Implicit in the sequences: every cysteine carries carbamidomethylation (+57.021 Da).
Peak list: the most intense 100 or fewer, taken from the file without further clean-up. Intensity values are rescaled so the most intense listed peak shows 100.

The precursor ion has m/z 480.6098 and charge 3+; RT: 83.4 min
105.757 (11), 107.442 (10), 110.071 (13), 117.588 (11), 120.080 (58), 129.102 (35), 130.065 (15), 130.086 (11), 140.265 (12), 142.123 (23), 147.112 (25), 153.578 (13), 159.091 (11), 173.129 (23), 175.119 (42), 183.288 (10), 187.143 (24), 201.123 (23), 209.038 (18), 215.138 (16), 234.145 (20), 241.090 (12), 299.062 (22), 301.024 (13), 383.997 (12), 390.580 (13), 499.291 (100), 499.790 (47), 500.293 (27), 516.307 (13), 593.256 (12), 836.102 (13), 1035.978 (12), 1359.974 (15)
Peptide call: LTLDPLRDLIDR (90%)
Modified residues: none | Elemental formula: C63H110N18O20 | Precursor mass error: -4.7 ppm | Intensity explained: 37% | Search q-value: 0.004 | Taxon: Nitrospira moscoviensis | Observed mass: 1438.808 Da
Fragment annotation: 175.119 y1, 187.143 a2, 215.138 b2, 499.291 y8^2, 499.790 y8^2 13C, 500.293 y8^2 13C2, 516.307 y4

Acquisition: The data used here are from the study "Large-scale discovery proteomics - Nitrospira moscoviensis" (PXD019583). Material from Nitrospira moscoviensis was analysed. Conditions of this sample: run type: fraction series; strain: M-1; genome: NZ_CP011801.1; material: cells; medium: NOB mineral salts medium with nitrite; setting: membrane bioreactor, steady state; extract: soluble protein fraction, high pH reversed-phase fractionated; fraction: high pH fraction 8. Proteins were subjected to digestion with trypsin. Measurements were performed with Q Exactive as the instrument.